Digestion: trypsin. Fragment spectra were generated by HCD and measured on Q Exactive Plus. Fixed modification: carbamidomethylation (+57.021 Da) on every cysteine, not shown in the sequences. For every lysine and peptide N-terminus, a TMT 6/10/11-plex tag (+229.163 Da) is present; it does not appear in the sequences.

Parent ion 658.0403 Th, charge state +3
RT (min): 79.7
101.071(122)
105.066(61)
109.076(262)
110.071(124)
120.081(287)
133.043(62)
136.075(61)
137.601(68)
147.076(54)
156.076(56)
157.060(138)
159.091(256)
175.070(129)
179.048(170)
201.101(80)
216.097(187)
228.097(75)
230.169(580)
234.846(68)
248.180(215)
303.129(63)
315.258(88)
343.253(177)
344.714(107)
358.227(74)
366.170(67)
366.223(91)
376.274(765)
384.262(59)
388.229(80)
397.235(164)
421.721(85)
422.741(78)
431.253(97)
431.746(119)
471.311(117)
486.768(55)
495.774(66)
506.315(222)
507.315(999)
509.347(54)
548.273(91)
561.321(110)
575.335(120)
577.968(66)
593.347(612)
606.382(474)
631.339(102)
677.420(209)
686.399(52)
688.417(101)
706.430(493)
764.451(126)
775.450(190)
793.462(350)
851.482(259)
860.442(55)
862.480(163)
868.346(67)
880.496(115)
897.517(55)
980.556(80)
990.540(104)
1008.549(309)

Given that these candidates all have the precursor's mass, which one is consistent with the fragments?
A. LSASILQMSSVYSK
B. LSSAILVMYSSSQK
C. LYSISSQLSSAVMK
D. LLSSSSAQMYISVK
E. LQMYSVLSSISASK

Final answer: C, LYSISSQLSSAVMK. Number of matched b and y ions: 2 for A, 2 for B, 13 for C, 2 for D and 3 for E.

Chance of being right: 99%
Explained peaks:
mz,ion
101.07,immonium Q
136.08,immonium Y
147.08,int(SS-CO)
157.06,int(SS-H2O)
175.07,int(SS)
216.10,int(SQ)
230.17,cleaved tag
303.13,int(SSQ)
315.26,a(1)
343.25,b(1)
376.27,y(1)
506.32,b(2)
507.32,y(2)
575.34,b(3)-H2O
593.35,b(3)
606.38,y(3)
677.42,y(4)
688.42,b(4)-H2O
706.43,b(4)
764.45,y(5)
775.45,b(5)-H2O
793.46,b(5)
851.48,y(6)
862.48,b(6)-H2O
880.50,b(6)
980.56,a(7)
990.54,b(7)-H2O
1008.55,b(7)